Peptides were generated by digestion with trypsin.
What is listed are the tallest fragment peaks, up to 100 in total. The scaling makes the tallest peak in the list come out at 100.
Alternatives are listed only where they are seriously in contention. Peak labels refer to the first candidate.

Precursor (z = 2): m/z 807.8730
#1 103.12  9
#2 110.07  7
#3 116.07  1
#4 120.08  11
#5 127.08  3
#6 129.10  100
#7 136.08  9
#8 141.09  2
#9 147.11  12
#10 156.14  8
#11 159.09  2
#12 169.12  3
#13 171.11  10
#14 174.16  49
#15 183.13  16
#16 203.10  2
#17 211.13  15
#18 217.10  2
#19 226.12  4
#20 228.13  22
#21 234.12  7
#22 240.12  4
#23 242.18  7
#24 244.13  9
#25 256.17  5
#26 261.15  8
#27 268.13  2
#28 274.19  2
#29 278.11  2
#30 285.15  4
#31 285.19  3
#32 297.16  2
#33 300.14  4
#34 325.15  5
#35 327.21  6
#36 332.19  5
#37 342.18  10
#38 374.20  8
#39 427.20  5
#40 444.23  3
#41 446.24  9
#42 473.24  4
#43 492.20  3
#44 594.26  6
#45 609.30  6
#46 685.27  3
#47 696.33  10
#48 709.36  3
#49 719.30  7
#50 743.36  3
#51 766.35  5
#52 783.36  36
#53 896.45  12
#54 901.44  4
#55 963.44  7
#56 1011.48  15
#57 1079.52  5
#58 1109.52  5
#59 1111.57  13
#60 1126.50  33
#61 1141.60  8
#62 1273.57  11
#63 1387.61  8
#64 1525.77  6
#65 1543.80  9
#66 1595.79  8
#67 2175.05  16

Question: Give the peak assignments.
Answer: 332.19 = y3+ +ANK; 446.24 = y4+ +N; 609.30 = y5+ +Y; 696.33 = y6+ +S; 783.36 = y7+ +S; 896.45 = y8+ +I; 1011.48 = y9+ +D; 1126.50 = y10+ +D; 1273.57 = y11+ +F; 1387.61 = y12+ +N; 228.13 = b2+ +LN; 342.18 = b3+ +N; 719.30 = b6+ +FDD; 129.10 = y1-H2O+; 244.13 = y2-NH3+; 325.15 = b3-NH3+; 120.08 = imm F; 136.08 = imm Y

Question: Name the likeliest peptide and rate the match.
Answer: LNNFDDISSYNANK [99%]

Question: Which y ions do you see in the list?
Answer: y3, y4, y5, y6, y7, y8, y9, y10, y11 and y12.

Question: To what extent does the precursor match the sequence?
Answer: Theory gives m/z 807.8734; the error is then -0.4 ppm.

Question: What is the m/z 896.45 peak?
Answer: m/z 896.45 corresponds to y8+, i.e. the last 8 residues (ISSYNANK), charge 1+.

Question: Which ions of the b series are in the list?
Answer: b2, b3 and b6.